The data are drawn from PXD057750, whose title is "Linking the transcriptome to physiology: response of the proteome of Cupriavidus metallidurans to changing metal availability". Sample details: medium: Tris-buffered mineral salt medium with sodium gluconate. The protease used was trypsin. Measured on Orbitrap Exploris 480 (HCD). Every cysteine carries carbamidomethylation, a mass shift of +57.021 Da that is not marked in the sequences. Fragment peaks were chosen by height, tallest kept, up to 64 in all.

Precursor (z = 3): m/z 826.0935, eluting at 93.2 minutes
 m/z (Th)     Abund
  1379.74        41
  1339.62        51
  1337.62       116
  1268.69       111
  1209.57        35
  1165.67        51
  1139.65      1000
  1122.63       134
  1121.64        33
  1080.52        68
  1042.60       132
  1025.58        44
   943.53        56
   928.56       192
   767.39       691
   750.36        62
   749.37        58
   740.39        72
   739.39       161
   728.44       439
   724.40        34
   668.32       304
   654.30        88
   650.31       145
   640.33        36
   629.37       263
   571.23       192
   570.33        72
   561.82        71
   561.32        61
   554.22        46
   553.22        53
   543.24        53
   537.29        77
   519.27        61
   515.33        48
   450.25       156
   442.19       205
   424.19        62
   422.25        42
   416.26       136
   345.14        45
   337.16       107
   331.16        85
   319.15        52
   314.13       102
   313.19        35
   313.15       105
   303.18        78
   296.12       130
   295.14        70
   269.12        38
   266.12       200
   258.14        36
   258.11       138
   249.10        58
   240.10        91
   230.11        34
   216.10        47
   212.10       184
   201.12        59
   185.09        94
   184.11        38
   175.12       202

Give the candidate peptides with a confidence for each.
HQAISMVPSEQEPNTVVNVLQR
Reliability: 99%

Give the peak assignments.
- y1, 175.12
- PN-CO internal, 184.11
- PS internal, 185.09
- IS internal, 201.12
- PN internal, 212.10
- NT internal, 216.10
- EQ-CO internal, 230.11
- EQ-H2O internal, 240.10
- b2-NH3, 249.10
- EQ internal, 258.11
- b2, 266.12
- PNT-H2O internal, 295.14
- PSE-H2O internal, 296.12
- y2, 303.18
- PNT internal, 313.15
- QAI internal, 313.19
- PSE internal, 314.13
- b3-H2O, 319.15
- b3, 337.16
- SEQ internal, 345.14
- y3, 416.26
- a4, 422.25
- PSEQ internal, 442.19
- b4, 450.25
- y4, 515.33
- b5-H2O, 519.27
- y10-H2O(2+), 561.32
- y10-NH3(2+), 561.82
- y10(2+), 570.33
- PSEQE internal, 571.23
- y5, 629.37
- b6-H2O, 650.31
- b6, 668.32
- y6, 728.44
- a7, 739.39
- b7-H2O, 749.37
- b7-NH3, 750.36
- b7, 767.39
- y8, 928.56
- y9, 1042.60
- b10, 1080.52
- y10-H2O, 1121.64
- y10-NH3, 1122.63
- y10, 1139.65
- y11, 1268.69
- b12, 1337.62

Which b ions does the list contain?
b2, b3, b4, b6, b7, b10 and b12.

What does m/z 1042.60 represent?
m/z: 1042.60 | Ion: y9 | Description: the last 9 residues (NTVVNVLQR), charge 1+

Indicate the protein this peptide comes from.
Protein GrpE (grpE, Q1LPN6), residues 139 to 160.

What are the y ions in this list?
y1, y2, y3, y4, y5, y6, y8, y9, y10 and y11.